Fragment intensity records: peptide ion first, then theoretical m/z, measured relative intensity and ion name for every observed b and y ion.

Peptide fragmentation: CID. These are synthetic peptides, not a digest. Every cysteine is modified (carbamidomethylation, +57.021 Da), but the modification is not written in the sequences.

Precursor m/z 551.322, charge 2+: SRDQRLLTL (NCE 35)
233.150|6% [y2+]
244.117|11% [b4++]
244.140|11% [b2+]
308.213|1% [y5++]
322.167|9% [b5++]
346.234|1% [y3+]
359.167|92% [b3+]
372.242|1% [y6++]
378.709|6% [b6++]
435.251|14% [b7++]
485.775|23% [b8++]
487.226|4% [b4+]
507.806|1% [y8++]
615.419|3% [y5+]
643.327|1% [b5+]
743.477|100% [y6+]
858.504|15% [y7+]
970.543|1% [b8+]

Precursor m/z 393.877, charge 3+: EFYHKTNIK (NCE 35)
130.602|10% [y2++]
147.113|12% [y1+]
187.624|1% [y3++]
260.197|6% [y2+]
277.118|4% [b2+]
289.124|1% [b4++]
353.171|3% [b5++]
370.724|53% [y6++]
374.240|4% [y3+]
403.695|2% [b6++]
440.182|2% [b3+]
452.256|100% [y7++]
460.717|4% [b7++]
475.287|17% [y4+]
517.259|54% [b8++]
525.790|5% [y8++]
577.241|2% [b4+]
603.382|2% [y5+]
705.336|1% [b5+]
740.441|1% [y6+]
903.505|1% [y7+]

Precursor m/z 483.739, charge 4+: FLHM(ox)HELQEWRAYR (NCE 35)
175.119|1% [y1+]
189.112|1% [y4+++]
205.113|1% [y3++]
228.109|1% [b5+++]
251.138|1% [y5+++]
261.160|3% [b2+]
271.123|1% [b6+++]
273.131|1% [b4++]
283.164|1% [y4++]
294.152|1% [y6+++]
308.818|1% [b7+++]
338.182|1% [y2+]
341.660|6% [b5++]
376.204|35% [y5++]
394.518|1% [b9+++]
398.219|4% [b3+]
406.181|8% [b6++]
409.219|2% [y3+]
417.547|2% [y9+++]
440.725|4% [y6++]
456.545|2% [b10+++]
462.723|4% [b7++]
463.234|7% [y10+++]
504.754|7% [y7++]
508.579|1% [b11+++]
512.245|12% [y11+++]
526.753|3% [b8++]
532.258|1% [b12+++]
545.254|1% [b4+]
557.932|100% [y12+++]
561.296|12% [y8++]
565.320|1% [y4+]
586.612|3% [b13+++]
591.274|21% [b9++]
595.627|19% [y13+++]
625.817|13% [y9++]
682.313|3% [b5+]
684.314|1% [b10++]
694.347|6% [y10++]
751.400|1% [y5+]
762.364|1% [b11++]
767.865|2% [y11++]
811.356|1% [b6+]
836.394|1% [y12++]
924.440|1% [b7+]
1052.498|1% [b8+]

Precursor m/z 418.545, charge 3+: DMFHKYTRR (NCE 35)
166.114|1% [y2++]
175.119|9% [y1+]
216.638|1% [y3++]
247.075|6% [b2+]
266.105|1% [b4++]
298.169|8% [y4++]
330.152|1% [b5++]
331.220|3% [y2+]
362.217|15% [y5++]
394.143|3% [b3+]
462.208|2% [b7++]
504.280|100% [y7++]
531.202|3% [b4+]
540.258|7% [b8++]
569.801|6% [y8++]
595.331|2% [y4+]
659.297|1% [b5+]
723.426|1% [y5+]
822.360|1% [b6+]
923.408|1% [b7+]

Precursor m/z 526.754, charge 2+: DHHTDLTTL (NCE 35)
233.150|39% [y2+]
246.104|1% [b4++]
253.093|2% [b2+]
334.197|13% [y3+]
360.159|4% [b6++]
390.152|3% [b3+]
410.683|17% [b7++]
447.281|11% [y4+]
461.207|100% [b8++]
491.200|15% [b4+]
562.308|2% [y5+]
606.227|9% [b5+]
663.356|3% [y6+]
719.311|37% [b6+]
800.415|3% [y7+]
820.358|62% [b7+]
921.406|10% [b8+]
937.474|1% [y8+]

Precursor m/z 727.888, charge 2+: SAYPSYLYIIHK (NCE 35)
284.172|3% [y2+]
322.140|5% [b3+]
397.256|4% [y3+]
419.193|1% [b4+]
475.279|1% [y7++]
506.225|1% [b5+]
510.340|5% [y4+]
518.795|1% [y8++]
567.321|100% [y9++]
648.853|62% [y10++]
669.288|4% [b6+]
684.372|3% [y11++]
782.372|3% [b7+]
786.487|8% [y6+]
945.435|2% [b8+]
949.551|5% [y7+]
1036.583|6% [y8+]
1058.519|5% [b9+]
1133.635|49% [y9+]
1171.603|3% [b10+]
1296.699|1% [y10+]
1308.662|3% [b11+]

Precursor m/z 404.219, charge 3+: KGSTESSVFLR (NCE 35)
137.081|1% [b3++]
175.119|8% [y1+]
186.124|1% [b2+]
218.139|14% [y3++]
252.127|1% [b5++]
267.674|13% [y4++]
273.156|4% [b3+]
288.203|11% [y2+]
295.643|3% [b6++]
311.190|8% [y5++]
339.159|10% [b7++]
354.706|10% [y6++]
374.203|3% [b4+]
388.693|40% [b8++]
435.271|100% [y3+]
462.227|12% [b9++]
503.246|14% [b5+]
518.769|5% [b10++]
534.340|16% [y4+]
590.278|7% [b6+]
621.372|5% [y5+]
677.310|19% [b7+]
708.404|3% [y6+]
776.378|8% [b8+]
837.446|1% [y7+]
923.447|1% [b9+]

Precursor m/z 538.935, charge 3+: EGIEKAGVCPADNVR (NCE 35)
175.119|1% [y1+]
187.071|1% [b2+]
252.132|1% [y4++]
274.187|1% [y2+]
279.150|1% [b5++]
300.155|1% [b3+]
314.669|1% [b6++]
336.177|41% [y6++]
343.179|1% [b7++]
388.230|4% [y3+]
392.714|7% [b8++]
416.193|35% [y7++]
429.198|1% [b4+]
465.727|2% [y8++]
472.729|11% [b9++]
494.237|4% [y9++]
503.257|11% [y4+]
521.255|5% [b10++]
529.756|13% [y10++]
556.774|1% [b11++]
557.293|1% [b5+]
574.294|5% [y5+]
593.803|11% [y11++]
614.287|1% [b12++]
628.330|1% [b6+]
658.325|12% [y12++]
671.309|100% [b13++]
671.347|100% [y6+]
685.352|1% [b7+]
714.867|3% [y13++]
720.843|1% [b14++]
743.378|1% [y14++]
784.420|2% [b8+]
831.378|4% [y7+]
930.446|1% [y8+]
944.451|2% [b9+]
987.468|1% [y9+]
1041.503|1% [b10+]
1058.505|1% [y10+]
1112.541|1% [b11+]
1315.642|1% [y12+]

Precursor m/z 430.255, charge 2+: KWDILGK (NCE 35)
147.113|3% [y1+]
204.134|13% [y2+]
272.150|1% [b4++]
315.182|2% [b2+]
317.218|7% [y3+]
366.208|1% [y6++]
430.208|1% [b3+]
430.302|1% [y4+]
543.293|2% [b4+]
545.329|23% [y5+]
656.377|8% [b5+]
713.398|8% [b6+]
731.409|100% [y6+]

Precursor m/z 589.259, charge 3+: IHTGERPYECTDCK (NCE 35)
205.113|1% [b4++]
211.589|1% [y3++]
251.150|68% [b2+]
262.113|1% [y4++]
269.635|1% [b5++]
307.143|100% [y2+]
342.128|1% [y5++]
347.685|1% [b6++]
352.198|7% [b3+]
406.649|1% [y6++]
409.219|1% [b4+]
422.170|1% [y3+]
477.743|1% [b8++]
488.181|1% [y7++]
523.218|1% [y4+]
536.707|1% [y8++]
538.262|1% [b5+]
542.265|2% [b9++]
614.758|2% [y9++]
622.280|1% [b10++]
672.804|2% [b11++]
679.279|3% [y10++]
683.249|3% [y5+]
694.363|2% [b6+]
707.790|29% [y11++]
791.416|1% [b7+]
812.291|2% [y6+]
954.479|1% [b8+]
975.355|1% [y7+]
1072.407|2% [y8+]
1083.522|1% [b9+]
1228.509|1% [y9+]
1243.552|1% [b10+]
1344.600|1% [b11+]
1357.551|1% [y10+]
1414.573|1% [y11+]
1459.627|1% [b12+]

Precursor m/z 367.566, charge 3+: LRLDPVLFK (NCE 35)
135.600|1% [b2++]
147.113|1% [y1+]
192.142|1% [b3++]
204.136|4% [y3++]
249.655|16% [b4++]
253.670|2% [y4++]
270.192|2% [b2+]
294.181|10% [y2+]
298.182|13% [b5++]
302.197|20% [y5++]
347.716|61% [b6++]
359.710|2% [y6++]
383.277|1% [b3+]
404.258|9% [b7++]
407.265|100% [y3+]
416.252|2% [y7++]
477.792|1% [b8++]
494.303|2% [y8++]
498.303|12% [b4+]
506.334|4% [y4+]
595.356|28% [b5+]
603.386|8% [y5+]
694.425|4% [b6+]
718.413|1% [y6+]
807.509|1% [b7+]